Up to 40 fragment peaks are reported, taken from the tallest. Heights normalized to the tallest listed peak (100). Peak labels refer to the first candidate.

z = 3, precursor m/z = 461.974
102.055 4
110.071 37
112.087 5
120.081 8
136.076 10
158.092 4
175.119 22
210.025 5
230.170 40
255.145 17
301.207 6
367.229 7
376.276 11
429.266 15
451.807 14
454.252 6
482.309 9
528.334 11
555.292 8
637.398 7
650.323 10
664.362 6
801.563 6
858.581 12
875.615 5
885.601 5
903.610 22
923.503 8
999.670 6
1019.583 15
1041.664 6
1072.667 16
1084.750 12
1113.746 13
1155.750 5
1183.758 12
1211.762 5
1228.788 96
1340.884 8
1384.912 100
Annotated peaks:
112.087	immonium R-NH3
158.092	y1-NH3
175.119	y1
230.170	tag ion
255.145	y2-NH3
451.807	b4++
482.309	y4
801.563	b3
999.670	b5
1041.664	y7
Shortlist: {"(+229.16)-LK(+229.16)TTPLPR": "90%"}
Modified residues: a TMT 6/10/11-plex tag on the N-terminus and a TMT 6/10/11-plex tag on K2; Molecular formula: C58[13C]8H116N14[15N]2O15; Theoretical neutral mass: 1382.9015 Da; Intensity explained: 21%; Organism: Homo sapiens; Measured neutral mass: 1382.900 Da; Order taken from the database: K2-T3, L6-P7

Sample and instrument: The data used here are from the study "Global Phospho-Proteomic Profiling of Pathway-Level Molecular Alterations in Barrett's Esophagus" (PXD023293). Source organism: Homo sapiens. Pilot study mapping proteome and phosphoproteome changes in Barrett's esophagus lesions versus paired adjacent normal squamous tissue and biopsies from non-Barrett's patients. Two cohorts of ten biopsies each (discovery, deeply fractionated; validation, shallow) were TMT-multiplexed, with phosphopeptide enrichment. Experimental condition: material: esophageal biopsy; multiplexed: Barrett's esophagus, paired adjacent normal and non-Barrett's control biopsies. Enzyme: trypsin. The measurements were made on Q Exactive HF-X. Peaks come from MaxQuant's processed lists, in which most multiply charged fragments are given as 1+.